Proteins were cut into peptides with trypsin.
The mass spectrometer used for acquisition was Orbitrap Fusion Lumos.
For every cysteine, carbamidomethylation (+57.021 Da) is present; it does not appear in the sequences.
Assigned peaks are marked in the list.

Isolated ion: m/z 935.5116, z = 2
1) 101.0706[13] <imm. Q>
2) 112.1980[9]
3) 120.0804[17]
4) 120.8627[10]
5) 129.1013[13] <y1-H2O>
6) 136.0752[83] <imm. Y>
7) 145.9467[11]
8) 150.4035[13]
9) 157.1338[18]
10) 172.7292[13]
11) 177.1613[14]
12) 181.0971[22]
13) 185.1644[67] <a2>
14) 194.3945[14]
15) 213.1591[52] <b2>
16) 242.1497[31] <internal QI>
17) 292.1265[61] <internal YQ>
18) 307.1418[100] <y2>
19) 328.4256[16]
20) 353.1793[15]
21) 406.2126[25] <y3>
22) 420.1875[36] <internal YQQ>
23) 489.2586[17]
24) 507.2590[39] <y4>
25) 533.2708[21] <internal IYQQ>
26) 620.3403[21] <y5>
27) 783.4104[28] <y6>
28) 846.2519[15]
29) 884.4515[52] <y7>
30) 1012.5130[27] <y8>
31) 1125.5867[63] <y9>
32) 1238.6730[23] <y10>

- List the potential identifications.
  VIYQQIIQTYLTVCK
Chance of being right: 0.99

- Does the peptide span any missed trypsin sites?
  There are none.

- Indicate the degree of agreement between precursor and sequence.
  The theoretical m/z is 935.5108, which gives an error of +0.9 ppm.